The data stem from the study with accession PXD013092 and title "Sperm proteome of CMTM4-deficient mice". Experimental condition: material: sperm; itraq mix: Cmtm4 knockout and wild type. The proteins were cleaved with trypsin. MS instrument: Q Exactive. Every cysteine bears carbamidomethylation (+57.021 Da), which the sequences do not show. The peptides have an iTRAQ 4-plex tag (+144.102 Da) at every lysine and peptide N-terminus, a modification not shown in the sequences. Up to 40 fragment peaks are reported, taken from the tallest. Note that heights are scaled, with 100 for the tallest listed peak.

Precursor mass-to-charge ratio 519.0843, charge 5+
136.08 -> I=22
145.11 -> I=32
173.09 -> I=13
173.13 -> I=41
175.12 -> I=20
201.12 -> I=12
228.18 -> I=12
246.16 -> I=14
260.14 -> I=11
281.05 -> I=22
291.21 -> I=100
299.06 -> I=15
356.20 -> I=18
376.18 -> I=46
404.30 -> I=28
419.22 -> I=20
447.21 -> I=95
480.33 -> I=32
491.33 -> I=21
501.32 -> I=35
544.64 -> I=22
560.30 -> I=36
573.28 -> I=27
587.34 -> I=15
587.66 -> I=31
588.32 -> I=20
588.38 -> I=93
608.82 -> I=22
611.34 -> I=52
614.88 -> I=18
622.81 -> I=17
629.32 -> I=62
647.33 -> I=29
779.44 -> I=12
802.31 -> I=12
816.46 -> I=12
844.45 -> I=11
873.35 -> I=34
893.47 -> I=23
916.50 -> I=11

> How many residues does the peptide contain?
20 residues.

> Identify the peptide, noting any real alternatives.
ACALSIAESCRPGDKVPSIK
Estimated probability: 99%

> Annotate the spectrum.
tag ion	145.11
LS-CO internal	173.13
LS internal	201.12
y1	291.21
b2	376.18
y2	404.30
a3	419.22
b3	447.21
y6²⁺	480.33
y3	491.33
y12³⁺	544.64
b4	560.30
y13³⁺	587.66
y4	588.38
y14³⁺	611.34
y9²⁺	614.88
b5-H2O	629.32
b5	647.33
y12²⁺	816.46
y14²⁺	916.50

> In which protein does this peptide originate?
Succinate dehydrogenase [ubiquinone] flavoprotein subunit, mitochondrial (Sdha, Q8K2B3), residues 466 to 485.